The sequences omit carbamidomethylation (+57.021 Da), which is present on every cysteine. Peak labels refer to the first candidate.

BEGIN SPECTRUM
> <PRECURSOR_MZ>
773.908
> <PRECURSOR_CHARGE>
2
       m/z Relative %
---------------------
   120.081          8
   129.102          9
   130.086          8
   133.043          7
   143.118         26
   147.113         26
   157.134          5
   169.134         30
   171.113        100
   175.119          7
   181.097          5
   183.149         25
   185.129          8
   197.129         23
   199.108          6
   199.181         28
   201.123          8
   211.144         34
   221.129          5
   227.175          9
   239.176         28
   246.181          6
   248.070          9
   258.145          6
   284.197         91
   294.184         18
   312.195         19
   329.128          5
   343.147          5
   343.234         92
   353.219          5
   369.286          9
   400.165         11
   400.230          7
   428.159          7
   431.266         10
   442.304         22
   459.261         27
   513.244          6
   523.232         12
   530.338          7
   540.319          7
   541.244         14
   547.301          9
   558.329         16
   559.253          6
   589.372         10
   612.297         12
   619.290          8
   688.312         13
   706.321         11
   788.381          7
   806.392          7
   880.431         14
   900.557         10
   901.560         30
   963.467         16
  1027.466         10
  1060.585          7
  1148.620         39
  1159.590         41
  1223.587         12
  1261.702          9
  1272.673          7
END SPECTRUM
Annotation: imm(F) at 120.08, y1 at 175.12, a2 at 183.15, b2 at 211.14, y3 at 400.23, y4 at 547.30, y10++ at 612.30, y7 at 880.43, y8-CH4SO at 963.47, y8 at 1027.47, y10-CH4SO at 1159.59, y10 at 1223.59, y11-CH4SO at 1272.67
Likeliest peptide: LPLPVM[+15.9949]GFEFPQR - probable
Mods: oxidation on M6; Share of listed intensity explained: 18%; Bond coverage: 7 of 12; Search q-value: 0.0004; Measured neutral mass: 1545.801 Da

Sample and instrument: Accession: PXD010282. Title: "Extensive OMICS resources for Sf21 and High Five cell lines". The study's record names Spodoptera frugiperda and Trichoplusia ni. Sample conditions: strain: Sf21; material: cells; extract: tryptic peptides, high pH reversed-phase prefractionated; method: MaxQuant Andromeda peak list, HCD FTMS. The peptides result from digestion with trypsin. The peak lists were processed by MaxQuant, which moves fragments of known charge to their 1+ m/z.